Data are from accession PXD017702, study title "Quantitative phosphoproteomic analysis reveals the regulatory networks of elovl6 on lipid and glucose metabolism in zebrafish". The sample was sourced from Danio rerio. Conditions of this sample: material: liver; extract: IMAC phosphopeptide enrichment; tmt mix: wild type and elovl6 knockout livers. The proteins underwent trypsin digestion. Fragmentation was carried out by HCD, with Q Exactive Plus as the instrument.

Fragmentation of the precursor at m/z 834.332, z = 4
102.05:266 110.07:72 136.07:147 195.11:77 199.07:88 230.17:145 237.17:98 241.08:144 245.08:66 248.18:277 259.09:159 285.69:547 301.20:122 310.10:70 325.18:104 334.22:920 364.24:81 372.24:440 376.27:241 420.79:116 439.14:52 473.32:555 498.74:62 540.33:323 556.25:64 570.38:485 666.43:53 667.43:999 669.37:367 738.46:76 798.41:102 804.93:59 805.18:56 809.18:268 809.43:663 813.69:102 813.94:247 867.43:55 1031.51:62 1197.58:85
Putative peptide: [+229.1629]-AAPAEES[+79.9663]EDDDDDDES[+79.9663]EEEEAPPPK[+229.1629]
Chance of being right: 90%
Modifications: a TMT 6/10/11-plex tag on the N-terminus, phosphorylation on S7, phosphorylation on S16 and a TMT 6/10/11-plex tag on K25 | Theoretical neutral mass: 3333.2900 Da | Explained intensity: 69% | Cleavages seen: 10 of 24 | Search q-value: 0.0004 | From protein: Nucleolin (ncl, B8JLQ3) | Position in protein: 156-180 | Taxon: Danio rerio | Precursor neutral mass: 3333.299 Da
Identified fragments:
102.05 E immonium
195.11 int PP
230.17 cleaved tag
237.17 y(2)²⁺
241.08 int EE-H2O
245.08 int ED
259.09 int EE
285.69 y(3)²⁺
301.20 b(1)
334.22 y(4)²⁺
372.24 b(2)
376.27 y(1)
473.32 y(2)
540.33 b(4)
570.38 y(3)
667.43 y(4)
669.37 b(5)
738.46 y(5)
798.41 b(6)
867.43 b(7)-H3PO4